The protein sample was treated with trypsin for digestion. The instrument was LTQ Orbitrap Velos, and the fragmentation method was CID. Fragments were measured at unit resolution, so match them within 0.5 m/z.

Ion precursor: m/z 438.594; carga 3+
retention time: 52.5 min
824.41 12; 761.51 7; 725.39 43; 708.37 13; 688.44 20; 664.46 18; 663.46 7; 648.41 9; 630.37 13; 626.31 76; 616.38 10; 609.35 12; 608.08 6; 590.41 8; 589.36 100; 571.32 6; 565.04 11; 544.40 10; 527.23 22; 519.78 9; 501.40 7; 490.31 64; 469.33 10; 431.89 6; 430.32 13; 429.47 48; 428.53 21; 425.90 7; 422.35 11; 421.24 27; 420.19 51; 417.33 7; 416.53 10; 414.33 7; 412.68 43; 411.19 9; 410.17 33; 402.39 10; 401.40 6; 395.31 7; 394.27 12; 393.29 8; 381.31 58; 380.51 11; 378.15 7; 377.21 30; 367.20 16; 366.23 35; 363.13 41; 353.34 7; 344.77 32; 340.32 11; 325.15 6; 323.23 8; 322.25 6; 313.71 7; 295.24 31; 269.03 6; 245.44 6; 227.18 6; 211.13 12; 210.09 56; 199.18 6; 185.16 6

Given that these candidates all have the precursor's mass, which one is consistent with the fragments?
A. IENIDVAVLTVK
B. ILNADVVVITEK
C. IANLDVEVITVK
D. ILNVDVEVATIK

B fits best.

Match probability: 99%
Labelled peaks: [(199.18, "a2"), (227.18, "b2"), (295.24, "y5^2+"), (313.71, "b6^2+"), (323.23, "b3-18"), (344.77, "y6^2+"), (363.13, "b7^2+"), (377.21, "y3"), (378.15, "y3 13C"), (394.27, "y7^2+ or b4-18"), (412.68, "b8^2+"), (469.33, "b9^2+"), (490.31, "y4"), (519.78, "b10^2+"), (527.23, "b5"), (544.40, "y10^2+"), (571.32, "y5-18"), (589.36, "y5"), (590.41, "y5 13C"), (609.35, "b6-17"), (626.31, "b6"), (688.44, "y6"), (708.37, "b7-17"), (725.39, "b7"), (824.41, "b8")]